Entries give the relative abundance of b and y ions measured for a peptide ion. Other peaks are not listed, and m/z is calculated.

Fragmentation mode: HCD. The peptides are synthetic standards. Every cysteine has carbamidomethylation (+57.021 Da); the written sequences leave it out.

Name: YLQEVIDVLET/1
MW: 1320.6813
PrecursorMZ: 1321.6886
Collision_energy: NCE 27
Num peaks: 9
277.15 6 b2
405.21 26 b3
534.26 48 b4
633.32 98 b5
746.41 47 b6
861.44 97 b7
960.50 100 b8
1073.59 31 b9
1202.63 14 b10

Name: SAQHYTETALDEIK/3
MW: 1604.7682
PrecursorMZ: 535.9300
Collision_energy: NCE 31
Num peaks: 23
147.11 20 y1
159.08 22 b2
260.20 39 y2
287.14 2 b3
309.18 6 y5 2+
344.66 5 b6 2+
344.70 3 y6 2+
389.24 12 y3
395.22 1 y7 2+
409.18 6 b7 2+
424.19 18 b4
459.70 7 b8 2+
504.27 68 y4
587.26 23 b5
617.35 100 y5
660.33 7 y11 2+
759.88 2 y13 2+
789.44 45 y7
817.35 32 b7
989.43 9 b9
1019.53 5 y9
1102.52 1 b10
1182.59 6 y10

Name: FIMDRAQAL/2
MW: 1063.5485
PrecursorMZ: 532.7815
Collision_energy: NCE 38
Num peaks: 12
132.10 11 y1
203.14 4 y2
261.16 8 b2
331.20 1 y3
558.34 12 y5
663.33 4 b5
673.36 11 y6
734.37 3 b6
804.40 100 y7
862.42 5 b7
917.49 14 y8
933.46 2 b8

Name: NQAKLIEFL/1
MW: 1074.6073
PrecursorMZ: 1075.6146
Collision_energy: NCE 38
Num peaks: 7
132.10 1 y1
243.11 100 b2
279.17 3 y2
314.15 48 b3
442.24 9 b4
555.32 37 b5
668.41 4 b6

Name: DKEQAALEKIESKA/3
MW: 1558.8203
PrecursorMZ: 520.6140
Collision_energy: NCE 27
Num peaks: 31
218.15 5 y2
244.13 18 b2
274.16 4 y5 2+
286.64 5 b5 2+
305.18 34 y3
322.16 7 b6 2+
338.21 15 y6 2+
373.17 13 b3
378.70 4 b7 2+
402.73 5 y7 2+
434.22 16 y4
459.27 10 y8 2+
494.79 8 y9 2+
501.23 10 b4
507.27 3 b9 2+
530.31 13 y10 2+
547.31 32 y5
563.81 10 b10 2+
572.27 16 b5
594.34 30 y11 2+
628.33 25 b11 2+
643.30 29 b6
658.86 100 y12 2+
671.85 14 b12 2+
675.40 14 y6
735.89 11 b13 2+
756.39 14 b7
804.45 13 y7
885.43 11 b8
917.53 10 y8
1013.53 7 b9

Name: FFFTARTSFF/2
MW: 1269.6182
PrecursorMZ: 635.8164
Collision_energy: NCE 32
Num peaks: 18
166.09 10 y1
295.14 26 b2
313.15 5 y2
442.21 1 b3
479.74 1 b8 2+
488.75 1 y8 2+
501.23 1 y4
543.26 1 b4
553.28 1 b9 2+
657.34 5 y5
728.37 17 y6
770.40 2 b6
829.42 46 y7
871.45 1 b7
958.48 14 b8
976.49 100 y8
1105.55 5 b9
1123.56 12 y9

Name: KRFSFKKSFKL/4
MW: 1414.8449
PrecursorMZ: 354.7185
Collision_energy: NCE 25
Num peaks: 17
132.10 44 y1
247.65 12 y4 2+
260.20 30 y2
308.19 16 b7 3+
311.70 17 y5 2+
377.89 12 y9 3+
386.23 12 b9 3+
397.74 28 b6 2+
407.27 9 y3
428.92 23 b10 3+
429.92 100 y10 3+
449.28 11 y7 2+
492.80 14 y8 2+
494.30 35 y4
578.83 24 b9 2+
622.39 14 y5
666.37 23 b5

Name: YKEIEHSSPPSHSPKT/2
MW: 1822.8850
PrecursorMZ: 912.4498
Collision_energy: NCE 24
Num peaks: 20
248.16 15 y2
292.17 18 b2
345.21 90 y3
421.21 23 b3
432.25 43 y4
663.33 30 b5
740.35 17 b13 2+
766.87 53 y14 2+
800.39 36 b6
850.44 88 y8
852.92 100 b15 2+
887.43 23 b7
937.47 35 y9
974.46 63 b8
1024.51 42 y10
1161.56 59 y11
1290.61 22 y12
1392.65 26 b12
1403.69 15 y13
1479.69 45 b13

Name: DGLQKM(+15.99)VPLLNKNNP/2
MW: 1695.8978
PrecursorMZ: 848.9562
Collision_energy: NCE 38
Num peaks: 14
116.07 33 y1
173.06 10 b2
286.14 100 b3
414.20 54 b4
472.25 29 y4
542.29 19 b5
586.29 15 y5
689.33 48 b6
706.39 13 y12 2+
788.40 59 b7
791.42 13 b14 2+
812.46 16 y7
909.52 36 y8
1008.58 13 y9

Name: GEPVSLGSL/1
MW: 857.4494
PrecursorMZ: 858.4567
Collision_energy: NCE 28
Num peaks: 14
132.10 2 y1
187.07 4 b2
219.13 5 y2
276.16 14 y3
284.12 22 b3
383.19 14 b4
389.24 7 y4
470.22 28 b5
476.27 31 y5
575.34 1 y6
583.31 34 b6
640.33 21 b7
672.39 100 y7
727.36 18 b8